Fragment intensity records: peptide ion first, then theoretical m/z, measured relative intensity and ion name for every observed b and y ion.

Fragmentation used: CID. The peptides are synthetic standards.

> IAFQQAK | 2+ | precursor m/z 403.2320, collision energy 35
1) (147.113, 20) <y1>
2) (185.128, 340) <b2>
3) (218.150, 20) <y2>
4) (311.171, 130) <y5^2>
5) (332.197, 30) <b3>
6) (346.208, 60) <y3>
7) (460.255, 10) <b4>
8) (474.267, 90) <y4>
9) (621.336, 999) <y5>
10) (659.351, 30) <b6>
11) (692.373, 240) <y6>

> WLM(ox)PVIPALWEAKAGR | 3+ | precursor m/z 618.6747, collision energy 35
1) (300.171, 40) <b2>
2) (303.178, 10) <y3>
3) (409.219, 10) <y7^2>
4) (431.272, 10) <y4>
5) (447.206, 140) <b3>
6) (502.310, 20) <y5>
7) (549.806, 40) <y10^2>
8) (606.348, 50) <y11^2>
9) (631.352, 10) <y6>
10) (655.883, 20) <y12^2>
11) (704.409, 999) <y13^2>
12) (756.411, 10) <b6>
13) (777.927, 470) <y14^2>
14) (817.432, 10) <y7>
15) (834.469, 30) <y15^2>
16) (1098.605, 40) <y10>

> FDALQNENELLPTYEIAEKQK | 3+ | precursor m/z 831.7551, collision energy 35
1) (263.103, 60) <b2>
2) (334.140, 130) <b3>
3) (403.266, 30) <y3>
4) (447.224, 50) <b4>
5) (532.309, 10) <y4>
6) (575.282, 50) <b5>
7) (603.822, 160) <y10^2>
8) (660.364, 50) <y11^2>
9) (689.325, 20) <b6>
10) (716.430, 60) <y6>
11) (781.427, 70) <y13^2>
12) (818.368, 20) <b7>
13) (838.449, 80) <y14^2>
14) (845.473, 20) <y7>
15) (902.970, 220) <y15^2>
16) (932.411, 10) <b8>
17) (959.991, 999) <y16^2>
18) (1008.536, 20) <y8>
19) (1024.021, 769) <y17^2>
20) (1061.453, 20) <b9>
21) (1080.563, 280) <y18^2>
22) (1116.081, 170) <y19^2>
23) (1174.076, 50) <b20^2>
24) (1174.537, 50) <b10>
25) (1206.636, 160) <y10>
26) (1287.622, 30) <b11>
27) (1319.721, 20) <y11>

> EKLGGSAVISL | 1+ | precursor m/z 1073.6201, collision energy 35
1) (371.229, 94) <b3>
2) (428.250, 62) <b4>
3) (485.272, 343) <b5>
4) (572.304, 156) <b6>
5) (589.356, 62) <y6>
6) (643.341, 125) <b7>
7) (646.377, 31) <y7>
8) (703.398, 187) <y8>
9) (742.409, 593) <b8>
10) (816.483, 94) <y9>
11) (855.493, 999) <b9>
12) (942.525, 250) <b10>
13) (944.578, 281) <y10>

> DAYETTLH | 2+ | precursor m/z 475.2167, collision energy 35
1) (156.077, 100) <y1>
2) (187.071, 340) <b2>
3) (269.161, 90) <y2>
4) (350.135, 360) <b3>
5) (370.208, 170) <y3>
6) (382.185, 969) <y6^2>
7) (417.703, 40) <y7^2>
8) (580.225, 80) <b5>
9) (600.299, 919) <y5>
10) (681.273, 10) <b6>
11) (763.362, 999) <y6>

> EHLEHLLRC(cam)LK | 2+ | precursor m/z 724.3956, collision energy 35
1) (267.109, 77) <b2>
2) (380.193, 115) <b3>
3) (420.228, 115) <y3>
4) (436.735, 77) <b7^2>
5) (509.235, 77) <b4>
6) (534.803, 77) <y8^2>
7) (576.329, 230) <y4>
8) (591.345, 922) <y9^2>
9) (594.801, 307) <b9^2>
10) (646.294, 77) <b5>
11) (651.343, 653) <b10^2>
12) (659.874, 999) <y10^2>
13) (689.413, 307) <y5>
14) (759.378, 77) <b6>
15) (802.497, 154) <y6>
16) (872.462, 154) <b7>
17) (939.556, 307) <y7>
18) (1028.564, 115) <b8>
19) (1068.598, 154) <y8>
20) (1181.682, 115) <y9>
21) (1188.594, 38) <b9>
22) (1301.678, 38) <b10>

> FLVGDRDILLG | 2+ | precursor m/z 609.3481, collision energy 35
1) (189.123, 50) <y2>
2) (261.160, 70) <b2>
3) (302.207, 40) <y3>
4) (360.228, 30) <b3>
5) (458.748, 30) <b8^2>
6) (479.272, 60) <y9^2>
7) (515.290, 470) <b9^2>
8) (530.318, 40) <y5>
9) (532.277, 20) <b5>
10) (571.832, 999) <b10^2>
11) (686.420, 10) <y6>
12) (688.378, 20) <b6>
13) (801.446, 30) <y7>
14) (803.405, 20) <b7>
15) (858.468, 110) <y8>
16) (916.489, 200) <b8>
17) (957.536, 160) <y9>
18) (1029.573, 609) <b9>

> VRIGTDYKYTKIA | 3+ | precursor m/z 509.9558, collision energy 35
1) (185.134, 10) <b3^2>
2) (203.139, 40) <y2>
3) (213.645, 10) <b4^2>
4) (298.176, 10) <y5^2>
5) (331.234, 20) <y3>
6) (362.224, 40) <y6^2>
7) (426.282, 20) <b4>
8) (432.282, 50) <y4>
9) (443.755, 969) <y7^2>
10) (467.261, 30) <b8^2>
11) (501.269, 60) <y8^2>
12) (527.330, 10) <b5>
13) (548.793, 40) <b9^2>
14) (595.345, 230) <y5>
15) (599.317, 50) <b10^2>
16) (636.845, 10) <y11^2>
17) (642.357, 999) <b6>
18) (663.364, 450) <b11^2>
19) (719.906, 50) <b12^2>
20) (723.440, 20) <y6>
21) (805.420, 110) <b7>
22) (933.515, 20) <b8>

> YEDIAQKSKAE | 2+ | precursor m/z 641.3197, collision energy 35
1) (219.098, 40) <y2>
2) (293.113, 140) <b2>
3) (347.193, 40) <y3>
4) (381.211, 40) <y7^2>
5) (408.140, 310) <b3>
6) (434.225, 70) <y4>
7) (437.753, 320) <y8^2>
8) (468.227, 20) <b8^2>
9) (495.267, 260) <y9^2>
10) (521.224, 90) <b4>
11) (532.275, 160) <b9^2>
12) (559.788, 110) <y10^2>
13) (562.320, 190) <y5>
14) (567.793, 999) <b10^2>
15) (592.261, 130) <b5>
16) (690.378, 80) <y6>
17) (720.320, 100) <b6>
18) (761.415, 380) <y7>
19) (848.415, 80) <b7>
20) (874.499, 130) <y8>
21) (935.447, 100) <b8>
22) (989.526, 190) <y9>
23) (1063.542, 100) <b9>
24) (1118.569, 10) <y10>
25) (1134.579, 50) <b10>

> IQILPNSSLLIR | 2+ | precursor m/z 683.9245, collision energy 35
1) (242.150, 190) <b2>
2) (288.203, 20) <y2>
3) (355.234, 320) <b3>
4) (401.287, 40) <y3>
5) (450.269, 40) <y8^2>
6) (468.318, 200) <b4>
7) (506.811, 10) <y9^2>
8) (514.371, 20) <y4>
9) (563.353, 20) <y10^2>
10) (601.403, 20) <y5>
11) (627.382, 40) <y11^2>
12) (802.478, 20) <y7>
13) (853.478, 10) <b8>
14) (899.531, 999) <y8>
15) (966.562, 30) <b9>
16) (1012.615, 290) <y9>
17) (1079.646, 20) <b10>
18) (1125.699, 390) <y10>
19) (1192.730, 30) <b11>

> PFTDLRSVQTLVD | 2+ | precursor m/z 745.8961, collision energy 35
1) (233.113, 11) <y2>
2) (245.128, 11) <b2>
3) (346.197, 32) <y3>
4) (447.245, 21) <y4>
5) (461.203, 85) <b4>
6) (522.777, 202) <b9^2>
7) (573.312, 468) <y10^2>
8) (574.287, 11) <b5>
9) (575.304, 42) <y5>
10) (629.843, 999) <b11^2>
11) (674.372, 21) <y6>
12) (679.377, 935) <b12^2>
13) (697.370, 21) <y12^2>
14) (730.388, 74) <b6>
15) (817.420, 21) <b7>
16) (916.489, 128) <b8>
17) (917.505, 74) <y8>
18) (1030.589, 85) <y9>
19) (1044.547, 181) <b9>
20) (1145.595, 85) <b10>
21) (1246.664, 32) <y11>
22) (1258.679, 96) <b11>

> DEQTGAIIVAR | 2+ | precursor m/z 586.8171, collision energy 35
1) (245.077, 133) <b2>
2) (246.156, 266) <y2>
3) (345.224, 666) <y3>
4) (373.135, 266) <b3>
5) (458.309, 999) <y4>
6) (464.782, 866) <y9^2>
7) (474.183, 599) <b4>
8) (531.205, 133) <b5>
9) (571.393, 799) <y5>
10) (602.242, 333) <b6>
11) (642.430, 333) <y6>
12) (699.451, 999) <y7>
13) (715.326, 533) <b7>
14) (800.499, 866) <y8>
15) (828.410, 466) <b8>
16) (927.478, 333) <b9>
17) (928.557, 266) <y9>
18) (998.515, 133) <b10>

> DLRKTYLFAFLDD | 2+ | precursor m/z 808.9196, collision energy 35
1) (249.072, 30) <y2>
2) (362.156, 30) <y3>
3) (385.219, 40) <b3>
4) (445.758, 20) <b7^2>
5) (509.224, 90) <y4>
6) (513.314, 60) <b4>
7) (519.293, 90) <b8^2>
8) (554.811, 120) <b9^2>
9) (580.261, 60) <y5>
10) (614.362, 200) <b5>
11) (628.345, 360) <b10^2>
12) (684.887, 380) <b11^2>
13) (694.864, 80) <y11^2>
14) (727.330, 140) <y6>
15) (742.401, 889) <b12^2>
16) (751.406, 999) <y12^2>
17) (777.425, 170) <b6>
18) (840.414, 30) <y7>
19) (890.509, 320) <b7>
20) (1003.477, 60) <y8>
21) (1037.578, 330) <b8>
22) (1104.525, 20) <y9>
23) (1108.615, 390) <b9>
24) (1232.620, 20) <y10>
25) (1255.683, 110) <b10>

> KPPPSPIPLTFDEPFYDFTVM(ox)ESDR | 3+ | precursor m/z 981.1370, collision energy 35
1) (359.218, 40) <b7^2>
2) (376.666, 20) <y6^2>
3) (377.178, 60) <y3>
4) (427.190, 30) <y7^2>
5) (506.221, 170) <y4>
6) (507.293, 30) <b5>
7) (588.345, 30) <b11^2>
8) (639.769, 60) <y10^2>
9) (645.858, 90) <b12^2>
10) (653.256, 360) <y5>
11) (710.380, 200) <b13^2>
12) (713.303, 180) <y11^2>
13) (717.429, 190) <b7>
14) (752.324, 440) <y6>
15) (758.906, 60) <b14^2>
16) (761.830, 999) <y12^2>
17) (826.351, 50) <y13^2>
18) (832.440, 80) <b15^2>
19) (853.372, 569) <y7>
20) (883.864, 100) <y14^2>
21) (913.972, 330) <b16^2>
22) (927.566, 50) <b9>
23) (957.399, 90) <y15^2>
24) (971.485, 609) <b17^2>
25) (1000.440, 350) <y8>
26) (1007.922, 30) <y16^2>
27) (1028.614, 110) <b10>
28) (1045.020, 270) <b18^2>
29) (1095.543, 50) <b19^2>
30) (1112.991, 140) <y18^2>
31) (1115.467, 470) <y9>
32) (1145.078, 110) <b20^2>
33) (1175.682, 60) <b11>
34) (1218.595, 130) <b21^2>
35) (1261.575, 50) <y21^2>
36) (1278.531, 220) <y10>
37) (1283.117, 220) <b22^2>
38) (1290.709, 160) <b12>
39) (1310.102, 20) <y22^2>
40) (1358.628, 40) <y23^2>
41) (1384.146, 130) <b24^2>
42) (1407.154, 10) <y24^2>
43) (1419.752, 719) <b13>
44) (1425.599, 70) <y11>
45) (1522.652, 260) <y12>
46) (1651.694, 40) <y13>
47) (1663.873, 40) <b15>
48) (1766.721, 30) <y14>